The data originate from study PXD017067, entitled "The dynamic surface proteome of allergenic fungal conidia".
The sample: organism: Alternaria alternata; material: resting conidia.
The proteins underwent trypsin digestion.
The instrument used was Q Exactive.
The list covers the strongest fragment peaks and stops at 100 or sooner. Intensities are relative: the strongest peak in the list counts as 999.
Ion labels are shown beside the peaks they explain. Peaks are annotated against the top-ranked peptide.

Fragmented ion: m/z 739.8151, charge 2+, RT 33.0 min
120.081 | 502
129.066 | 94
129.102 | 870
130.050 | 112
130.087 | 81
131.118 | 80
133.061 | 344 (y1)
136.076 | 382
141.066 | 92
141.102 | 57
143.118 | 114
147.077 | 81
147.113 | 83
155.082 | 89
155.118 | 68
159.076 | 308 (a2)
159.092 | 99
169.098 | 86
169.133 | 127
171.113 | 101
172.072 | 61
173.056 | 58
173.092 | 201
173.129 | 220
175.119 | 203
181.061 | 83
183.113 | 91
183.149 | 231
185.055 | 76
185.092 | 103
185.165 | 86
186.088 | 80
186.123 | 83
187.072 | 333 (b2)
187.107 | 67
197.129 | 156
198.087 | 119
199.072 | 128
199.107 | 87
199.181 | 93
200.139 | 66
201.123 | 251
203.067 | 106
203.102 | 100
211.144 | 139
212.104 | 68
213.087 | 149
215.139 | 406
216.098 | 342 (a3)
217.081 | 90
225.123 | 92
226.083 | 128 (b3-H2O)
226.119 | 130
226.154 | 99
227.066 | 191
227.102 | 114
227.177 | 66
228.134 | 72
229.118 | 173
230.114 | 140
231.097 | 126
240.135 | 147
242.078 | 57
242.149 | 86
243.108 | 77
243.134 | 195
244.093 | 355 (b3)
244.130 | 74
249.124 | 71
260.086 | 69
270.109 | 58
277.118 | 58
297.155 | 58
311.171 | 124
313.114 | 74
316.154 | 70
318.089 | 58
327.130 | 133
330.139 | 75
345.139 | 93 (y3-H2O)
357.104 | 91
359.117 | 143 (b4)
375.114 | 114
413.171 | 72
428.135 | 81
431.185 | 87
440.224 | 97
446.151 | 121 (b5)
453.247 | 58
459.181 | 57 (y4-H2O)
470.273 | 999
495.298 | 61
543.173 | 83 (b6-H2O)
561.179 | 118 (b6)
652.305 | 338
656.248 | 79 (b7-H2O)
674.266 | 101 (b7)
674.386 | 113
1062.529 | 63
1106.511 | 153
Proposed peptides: {"DAGDSDILSQNTEN": "secure"}
Mods: none; Formula: C57H91N17O29; Monoisotopic mass: 1477.6169 Da; Precursor error: -0.8 ppm; Share of listed intensity explained: 18%; Bond coverage: 7 of 13; From protein: L30e-like protein (AA0117_g8318, A0A177DCE6); Protein positions: 97-110; Termini: one end was not made by the enzyme; Stretches of unproven order: D1-A2, L8-E13